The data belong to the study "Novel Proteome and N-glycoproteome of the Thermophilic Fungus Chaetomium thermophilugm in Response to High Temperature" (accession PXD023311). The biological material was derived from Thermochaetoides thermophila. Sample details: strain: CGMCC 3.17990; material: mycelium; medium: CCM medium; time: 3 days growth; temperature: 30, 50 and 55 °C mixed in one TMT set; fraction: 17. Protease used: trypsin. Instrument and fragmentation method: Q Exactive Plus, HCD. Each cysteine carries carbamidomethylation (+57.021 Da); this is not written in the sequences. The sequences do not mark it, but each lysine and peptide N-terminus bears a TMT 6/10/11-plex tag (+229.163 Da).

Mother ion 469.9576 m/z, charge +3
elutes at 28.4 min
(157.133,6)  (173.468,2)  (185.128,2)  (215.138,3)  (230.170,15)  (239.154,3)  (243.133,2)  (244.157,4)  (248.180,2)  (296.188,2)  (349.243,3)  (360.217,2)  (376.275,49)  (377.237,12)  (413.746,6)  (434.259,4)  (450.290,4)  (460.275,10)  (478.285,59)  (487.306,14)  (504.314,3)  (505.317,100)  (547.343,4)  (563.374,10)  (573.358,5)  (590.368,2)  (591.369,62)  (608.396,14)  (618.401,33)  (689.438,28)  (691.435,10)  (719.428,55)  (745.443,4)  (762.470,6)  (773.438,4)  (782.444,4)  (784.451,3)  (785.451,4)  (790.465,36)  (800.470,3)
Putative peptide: FTLQALEK
Posterior probability: 99%
Mods: only the fixed ones | Formula: C60[13C]8H112N12[15N]2O17 | Calculated monoisotopic mass: 1406.8539 Da | Precursor mass error: -2.1 ppm | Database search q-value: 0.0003 | Protein: Putative cell wall protein (CTHT_0063570, G0SEF6) | Location: 91-98 | Protein's organism: Chaetomium thermophilum | Residues whose order the peaks leave open: none
Peaks accounted for:
(157.133,6) [internal-AL-CO]  (173.468,2) [n/a]  (185.128,2) [internal-AL]  (215.138,3) [internal-TL]  (230.170,15) [intact tag]  (239.154,3) [n/a]  (243.133,2) [internal-LE]  (244.157,4) [y2-H2O++]  (248.180,2) [n/a]  (296.188,2) [n/a]  (349.243,3) [a1]  (360.217,2) [n/a]  (376.275,49) [y1]  (377.237,12) [b1]  (413.746,6) [n/a]  (434.259,4) [n/a]  (450.290,4) [a2]  (460.275,10) [b2-H2O]  (478.285,59) [b2]  (487.306,14) [y2-H2O]  (504.314,3) [n/a]  (505.317,100) [y2]  (547.343,4) [n/a]  (563.374,10) [a3]  (573.358,5) [b3-H2O]  (590.368,2) [n/a]  (591.369,62) [b3]  (608.396,14) [n/a]  (618.401,33) [y3]  (689.438,28) [y4]  (691.435,10) [a4]  (719.428,55) [b4]  (745.443,4) [n/a]  (762.470,6) [a5]  (773.438,4) [b5-NH3]  (782.444,4) [n/a]  (784.451,3) [n/a]  (785.451,4) [n/a]  (790.465,36) [b5]  (800.470,3) [y5-NH3]